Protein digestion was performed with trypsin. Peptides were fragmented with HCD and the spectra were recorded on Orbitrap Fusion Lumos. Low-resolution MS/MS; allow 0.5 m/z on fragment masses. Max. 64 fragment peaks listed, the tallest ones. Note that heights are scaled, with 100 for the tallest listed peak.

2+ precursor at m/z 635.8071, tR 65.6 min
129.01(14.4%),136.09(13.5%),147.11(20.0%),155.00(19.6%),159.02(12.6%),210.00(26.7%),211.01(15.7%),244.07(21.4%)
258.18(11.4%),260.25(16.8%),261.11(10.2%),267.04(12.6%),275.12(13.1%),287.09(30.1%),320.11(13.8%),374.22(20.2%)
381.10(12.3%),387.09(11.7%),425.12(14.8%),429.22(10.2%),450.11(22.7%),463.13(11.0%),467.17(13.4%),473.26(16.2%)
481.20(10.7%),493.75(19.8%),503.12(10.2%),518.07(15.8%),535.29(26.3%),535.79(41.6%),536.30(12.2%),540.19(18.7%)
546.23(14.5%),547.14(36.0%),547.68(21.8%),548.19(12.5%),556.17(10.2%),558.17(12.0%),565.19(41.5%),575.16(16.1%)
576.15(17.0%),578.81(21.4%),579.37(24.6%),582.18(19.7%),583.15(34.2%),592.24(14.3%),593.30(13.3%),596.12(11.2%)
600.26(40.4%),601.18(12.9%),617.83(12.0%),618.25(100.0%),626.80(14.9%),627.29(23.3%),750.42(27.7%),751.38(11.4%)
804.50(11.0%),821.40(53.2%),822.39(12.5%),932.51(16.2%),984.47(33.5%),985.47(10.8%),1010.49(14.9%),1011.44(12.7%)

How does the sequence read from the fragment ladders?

The precursor appears at m/z 635.8071 with charge 2+; its neutral mass is 1269.600 Da.

Stepping through the y ions from the C-terminus, beginning from water plus a proton (19.018):
y1 147.11: +128.09 = K/Q
y2 275.12: +128.01 = K/Q
y3 374.22: +99.10 = V
y4 473.26: +99.04 = V
y6 750.42: +277.16 = perhaps N + Y (order unknown)
y7 821.40: +70.98 = A
y8 984.47: +163.07 = Y
Remaining mass between the last y ion and MH+: 286.14 = a gap, left open

The b series is read from the N-terminus and starts from a proton (1.007):
b ion 159.02: +158.01 = perhaps A + S, or G + T (order unknown)
b ion 287.09: +128.07 = K/Q
b ion 450.11: +163.02 = Y

These singly charged ions give only part of the sequence: (158.01 Da)(K/Q)YA(277.16 Da)VV(K/Q)(K/Q).

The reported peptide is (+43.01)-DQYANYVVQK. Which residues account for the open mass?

Gap 158.01 -> (+43.01)-D (158.033)
Gap 277.16 -> NY (277.106)
The whole peptide comes to 1269.599 Da, against 1269.600 measured.

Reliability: 0.85
Fragment ions:
136.09 → imm. Y
147.11 → y1
159.02 → b1
275.12 → y2
287.09 → b2
374.22 → y3
450.11 → b3
473.26 → y4
503.12 → b4-H2O
626.80 → p-H2O^2
750.42 → y6
751.38 → y6 M+1
821.40 → y7
822.39 → y7 M+1
984.47 → y8
985.47 → y8 M+1